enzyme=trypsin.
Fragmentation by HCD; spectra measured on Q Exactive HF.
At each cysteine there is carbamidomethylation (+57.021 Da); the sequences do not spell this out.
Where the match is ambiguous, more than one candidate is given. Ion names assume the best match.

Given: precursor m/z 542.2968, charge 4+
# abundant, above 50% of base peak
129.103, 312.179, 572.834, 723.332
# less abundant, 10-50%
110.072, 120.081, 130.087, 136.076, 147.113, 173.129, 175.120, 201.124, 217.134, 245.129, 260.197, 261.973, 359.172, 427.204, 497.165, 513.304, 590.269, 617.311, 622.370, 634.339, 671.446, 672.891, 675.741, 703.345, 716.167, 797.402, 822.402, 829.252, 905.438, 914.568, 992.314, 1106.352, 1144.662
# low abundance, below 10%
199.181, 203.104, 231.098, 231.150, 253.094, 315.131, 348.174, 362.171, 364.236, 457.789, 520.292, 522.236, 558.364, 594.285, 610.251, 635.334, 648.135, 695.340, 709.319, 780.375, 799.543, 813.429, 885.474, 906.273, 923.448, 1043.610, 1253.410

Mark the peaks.
129.103: y_1-H2O, 572.834: y_10 2+, 723.332: b_6, 672.891: y_12 2+, 622.370: y_11 2+, 147.113: y_1, 905.438: b_8-H2O, 822.402: b_7, 130.087: y_1-NH3, 914.568: y_8, 260.197: y_2, 110.072: immonium H, 513.304: y_9-H2O 2+, 1144.662: y_10, 497.165: int. HDDE, 671.446: y_6, 594.285: b_5, 457.789: y_8 2+, 799.543: y_7, 558.364: y_5, 364.236: b_3, 695.340: a_6, 1043.610: y_9, 923.448: b_8, 199.181: a_2, 362.171: b_6 2+

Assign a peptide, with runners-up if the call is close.
ILHDDEVTVTEDKLNALIK 99%

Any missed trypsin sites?
1, on the C-terminal side of K13.

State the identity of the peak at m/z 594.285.
For m/z 594.285, the assignment is b_5: the first 5 residues (ILHDD), charge 1+.

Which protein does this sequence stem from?
Large ribosomal subunit protein P1 (rplp1, Q6P5K5), residues 15 to 33.